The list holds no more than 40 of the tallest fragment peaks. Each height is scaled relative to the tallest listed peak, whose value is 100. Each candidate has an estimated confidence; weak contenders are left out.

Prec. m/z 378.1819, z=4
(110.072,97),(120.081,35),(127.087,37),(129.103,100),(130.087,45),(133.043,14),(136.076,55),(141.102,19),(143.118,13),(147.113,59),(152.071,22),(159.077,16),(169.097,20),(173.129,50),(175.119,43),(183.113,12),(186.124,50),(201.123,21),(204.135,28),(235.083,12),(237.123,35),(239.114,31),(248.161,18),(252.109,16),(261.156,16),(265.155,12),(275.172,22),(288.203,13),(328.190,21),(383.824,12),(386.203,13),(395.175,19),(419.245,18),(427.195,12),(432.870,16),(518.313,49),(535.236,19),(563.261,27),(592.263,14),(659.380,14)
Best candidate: NVLNHMTHC[+57.0215]QAGK
Certainty: firm
Modifications: carbamidomethylation on C9; Molecular formula: C61H100N22O19S2; Calculated mass: 1508.6977 Da; Precursor mass error: +0.6 ppm; Matched intensity: 46%; Source protein: CREB-binding protein (CREBBP, Q92793); Position in protein: 390-402; Order not shown by the fragments: N1-V2, H5-H8, C9-Q10
Explained peaks:
y1 +K: 147.113
y2 +G: 204.135
y3 +A: 275.172
y5 +C[+57.0215]Q: 563.261
y9²⁺: 535.236
y10²⁺ +N: 592.263
y10³⁺: 395.175
y11³⁺ +L: 432.870
y1-H2O: 129.103
y1-NH3: 130.087
y4-NH3: 386.203
a2: 186.124
imm. H: 110.072
imm. C(cam): 133.043

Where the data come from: The sample was taken from Homo sapiens. Proteins were cut into peptides with trypsin. Fragmentation by HCD.